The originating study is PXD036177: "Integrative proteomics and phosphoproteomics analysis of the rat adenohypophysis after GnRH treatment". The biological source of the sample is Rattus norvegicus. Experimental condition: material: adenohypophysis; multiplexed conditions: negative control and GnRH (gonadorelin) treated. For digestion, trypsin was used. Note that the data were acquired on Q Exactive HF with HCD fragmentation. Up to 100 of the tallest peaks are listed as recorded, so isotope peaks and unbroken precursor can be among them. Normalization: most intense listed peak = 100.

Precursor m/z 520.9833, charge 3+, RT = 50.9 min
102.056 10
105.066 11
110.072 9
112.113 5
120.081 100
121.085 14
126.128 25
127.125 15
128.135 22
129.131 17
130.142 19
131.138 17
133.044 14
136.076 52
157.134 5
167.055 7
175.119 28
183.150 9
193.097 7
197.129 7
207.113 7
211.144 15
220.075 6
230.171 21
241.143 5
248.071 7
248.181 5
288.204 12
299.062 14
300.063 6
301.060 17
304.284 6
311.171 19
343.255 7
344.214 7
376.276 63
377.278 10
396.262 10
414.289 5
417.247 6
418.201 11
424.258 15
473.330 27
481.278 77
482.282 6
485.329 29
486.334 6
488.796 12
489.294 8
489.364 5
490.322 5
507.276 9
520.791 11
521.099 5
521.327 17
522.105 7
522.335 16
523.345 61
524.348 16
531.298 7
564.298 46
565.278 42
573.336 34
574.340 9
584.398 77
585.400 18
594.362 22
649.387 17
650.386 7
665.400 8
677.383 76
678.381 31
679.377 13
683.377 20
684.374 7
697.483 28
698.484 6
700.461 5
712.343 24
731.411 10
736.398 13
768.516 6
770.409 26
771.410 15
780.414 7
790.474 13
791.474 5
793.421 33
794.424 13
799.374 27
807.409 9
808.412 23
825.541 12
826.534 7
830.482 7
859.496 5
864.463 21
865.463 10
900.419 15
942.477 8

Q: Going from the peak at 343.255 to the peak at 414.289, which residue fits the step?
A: The observed gap, 71.034, agrees with the residue mass of alanine (A), 71.037.

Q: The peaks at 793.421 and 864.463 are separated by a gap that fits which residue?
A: Difference 71.042, in line with alanine (A) (residue mass 71.037).

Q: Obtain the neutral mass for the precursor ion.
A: Result 1559.928 Da; calc: (m/z − 1.00728) × 3.

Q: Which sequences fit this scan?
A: (+229.16)-LAAVLAGYGVELR (confident)

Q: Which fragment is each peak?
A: {"102.056": "imm E", "126.128": "reporter", "127.125": "reporter", "128.135": "reporter", "129.131": "reporter", "130.142": "reporter", "131.138": "reporter", "136.076": "imm Y", "175.119": "y1", "230.171": "whole tag", "288.204": "y2", "343.255": "b1", "414.289": "b2", "417.247": "y3", "485.329": "b3", "486.334": "b3 iso1", "573.336": "y5", "574.340": "y5 iso1", "584.398": "b4", "585.400": "b4 iso1", "697.483": "b5", "698.484": "b5 iso1", "736.398": "y6", "768.516": "b6", "793.421": "y7", "794.424": "y7 iso1", "825.541": "b7", "864.463": "y8", "865.463": "y8 iso1"}
Probably mixed in: (+229.16)-NYGLLSC(+57.02)FK(+229.16), 3+, precursor 520.63. Ions: y1 376.276, b2 507.276, y2 523.345, b3 564.298, b4 677.383, y3 683.377, y4 770.409